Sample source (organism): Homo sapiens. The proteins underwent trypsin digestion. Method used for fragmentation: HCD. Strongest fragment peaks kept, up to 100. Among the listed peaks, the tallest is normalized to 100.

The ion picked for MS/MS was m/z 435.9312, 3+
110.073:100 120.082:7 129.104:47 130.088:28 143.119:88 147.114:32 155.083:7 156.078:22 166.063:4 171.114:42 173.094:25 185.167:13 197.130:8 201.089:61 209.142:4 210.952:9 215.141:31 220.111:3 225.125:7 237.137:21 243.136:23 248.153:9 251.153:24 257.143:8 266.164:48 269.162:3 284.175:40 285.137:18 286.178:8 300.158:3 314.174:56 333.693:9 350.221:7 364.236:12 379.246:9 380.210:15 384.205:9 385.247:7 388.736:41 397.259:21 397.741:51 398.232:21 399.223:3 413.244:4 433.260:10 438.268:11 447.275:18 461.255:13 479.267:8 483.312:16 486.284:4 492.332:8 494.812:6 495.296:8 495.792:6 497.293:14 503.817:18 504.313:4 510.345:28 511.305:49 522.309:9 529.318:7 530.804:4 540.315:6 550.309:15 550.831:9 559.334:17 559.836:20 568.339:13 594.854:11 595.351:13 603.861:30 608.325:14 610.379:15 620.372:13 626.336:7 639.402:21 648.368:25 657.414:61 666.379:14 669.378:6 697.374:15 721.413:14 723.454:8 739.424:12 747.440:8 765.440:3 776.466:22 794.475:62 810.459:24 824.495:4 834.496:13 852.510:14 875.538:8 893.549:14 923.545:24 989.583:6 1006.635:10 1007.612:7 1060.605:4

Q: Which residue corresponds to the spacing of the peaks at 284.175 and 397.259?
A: Observed difference: 113.084. Matching residue: leucine or isoleucine (L/I). Residue mass: 113.084.

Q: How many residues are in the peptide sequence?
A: The peptide has 11 residues.

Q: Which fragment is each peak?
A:
m/z 147.114: y1
m/z 284.175: y2
m/z 397.259: y3
m/z 510.345: y4
m/z 657.414: y5
m/z 794.475: y6
m/z 397.741: y6^2+
m/z 893.549: y7
m/z 447.275: y7^2+
m/z 1006.635: y8
m/z 503.817: y8^2+
m/z 568.339: y9^2+
m/z 603.861: y10^2+
m/z 171.114: b2
m/z 300.158: b3
m/z 413.244: b4
m/z 129.104: y1-H2O
m/z 130.088: y1-NH3
m/z 266.164: y2-H2O
m/z 379.246: y3-H2O
m/z 492.332: y4-H2O
m/z 559.334: y9-H2O^2+
m/z 594.854: y10-H2O^2+
m/z 595.351: y10-NH3^2+
m/z 143.119: a2
m/z 385.247: a4
m/z 314.174: int. AEL
m/z 350.221: int. LVH
m/z 364.236: int. LLH
m/z 384.205: int. VHF
m/z 479.267: int. ELVH
m/z 497.293: int. LVHF
m/z 511.305: int. HFLL
m/z 110.073: immonium H
m/z 120.082: immonium F
m/z 559.836: y9-H2O^2+ 13C

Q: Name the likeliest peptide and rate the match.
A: VAELVHFLLHK
Assignment confidence: 0.99

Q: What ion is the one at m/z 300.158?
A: m/z 300.158, ion b3, the first 3 residues (VAE), charge 1+.

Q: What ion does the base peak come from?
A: m/z 110.073 is identified as immonium H, representing the immonium ion of histidine.